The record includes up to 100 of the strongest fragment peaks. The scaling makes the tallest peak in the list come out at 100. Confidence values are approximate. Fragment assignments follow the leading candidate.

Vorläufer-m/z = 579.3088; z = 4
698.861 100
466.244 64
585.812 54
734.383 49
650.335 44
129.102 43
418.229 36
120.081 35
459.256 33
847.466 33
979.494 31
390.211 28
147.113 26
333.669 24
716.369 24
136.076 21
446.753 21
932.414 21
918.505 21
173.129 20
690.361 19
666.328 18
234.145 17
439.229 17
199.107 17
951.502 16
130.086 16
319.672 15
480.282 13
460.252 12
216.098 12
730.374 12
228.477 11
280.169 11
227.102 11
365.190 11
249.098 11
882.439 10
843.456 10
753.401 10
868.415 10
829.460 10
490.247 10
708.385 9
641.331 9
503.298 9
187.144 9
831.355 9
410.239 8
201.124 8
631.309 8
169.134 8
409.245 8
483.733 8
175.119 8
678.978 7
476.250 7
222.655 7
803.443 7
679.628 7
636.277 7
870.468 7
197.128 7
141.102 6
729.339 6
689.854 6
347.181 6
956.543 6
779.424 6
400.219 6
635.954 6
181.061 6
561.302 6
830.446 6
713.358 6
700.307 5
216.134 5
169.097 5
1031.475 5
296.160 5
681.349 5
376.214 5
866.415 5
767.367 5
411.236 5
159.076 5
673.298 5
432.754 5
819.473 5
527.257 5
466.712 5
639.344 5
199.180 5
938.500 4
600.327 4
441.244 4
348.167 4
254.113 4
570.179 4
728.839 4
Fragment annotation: 147.113 = y1; 234.145 = y2; 418.229 = y4; 870.468 = y9; 585.812 = y12(2+); 650.335 = y13(2+); 698.861 = y14(2+); 466.244 = y14(3+); 561.302 = y17(3+); 938.500 = y19(2+); 201.124 = b2; 439.229 = b4; 734.383 = b7; 847.466 = b8; 918.505 = b9; 129.102 = y1-H2O; 130.086 = y1-NH3; 216.134 = y2-H2O; 400.219 = y4-H2O; 641.331 = y13-H2O(2+); 689.854 = y14-H2O(2+); 716.369 = b7-H2O; 829.460 = b8-H2O; 173.129 = a2; 411.236 = a4; 819.473 = a8; 141.102 = internal-AP-CO; 169.097 = internal-AP; 199.107 = internal-PT; 227.102 = internal-PE; 296.160 = internal-PPT; 409.245 = internal-PPTI; 480.282 = internal-PPTIA; 527.257 = internal-PEGSR
Sequences that fit:
#1 SLTHPPTIAPEGSRPQGGLPSSK [almost certain]
Error: -0.7 ppm | Protein match: Probable helicase senataxin (SETX, Q7Z333) | Residues: 2472-2494 | Species: Homo sapiens | Precursor neutral mass: 2313.206 Da
Probably co-isolated: VRGESHLLLVGDPGTGK (3+, m/z 578.99): 459.256 = y5; 666.328 = b6; 730.374 = y8; 843.456 = y9; 956.543 = y10

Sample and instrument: The sample comes from Homo sapiens. Experimental condition: strain: HEK-293T; material: nuclear extract; extract: mNeonGreen-Trap immunoprecipitation. The protease here was trypsin. Instrument: Orbitrap Exploris 480; fragmentation: HCD.